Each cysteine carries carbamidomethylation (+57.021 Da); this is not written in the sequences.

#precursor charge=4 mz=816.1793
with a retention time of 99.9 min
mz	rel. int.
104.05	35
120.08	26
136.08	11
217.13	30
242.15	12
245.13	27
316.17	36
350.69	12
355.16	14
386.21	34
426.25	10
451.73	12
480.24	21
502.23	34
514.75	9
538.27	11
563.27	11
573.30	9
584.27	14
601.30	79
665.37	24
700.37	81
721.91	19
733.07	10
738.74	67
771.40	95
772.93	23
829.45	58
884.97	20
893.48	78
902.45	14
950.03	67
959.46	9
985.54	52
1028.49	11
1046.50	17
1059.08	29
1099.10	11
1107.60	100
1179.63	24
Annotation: 665.37 = y13++ | 721.91 = y14++ +I | 829.45 = y16++ +NT | 893.48 = y17++ +Q | 950.03 = y18++ +L | 985.54 = y19++ +A | 1059.08 = y20++ +F | 1107.60 = y21++ +P | 738.74 = y21+++ | 1179.63 = y23++ +GS | 884.97 = y17-NH3++ | 1099.10 = y21-NH3++ | 217.13 = internal PF-CO | 242.15 = internal LQ | 245.13 = internal PF | 316.17 = internal PFA | 104.05 = Imm-M | 120.08 = Imm-F
Possible peptides:
  (+42.01)-QGEFVVAMGSPFALQNTITSGIVSSAQRPAR (90%)
Theoretical neutral mass: 3260.6612 Da
Precursor mass error: +8.2 ppm
Backbone bonds with an ion: 9 of 30
From protein: Serine protease HTRA2, mitochondrial (HTRA2, O43464)
Location: 253-283
Taxon: Homo sapiens

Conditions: The sample material stems from Homo sapiens. Recorded for this sample: material: kidney tissue; method: LC-MS/MS, Q Exactive HF. Protein cleavage by trypsin. Peptide fragmentation: HCD.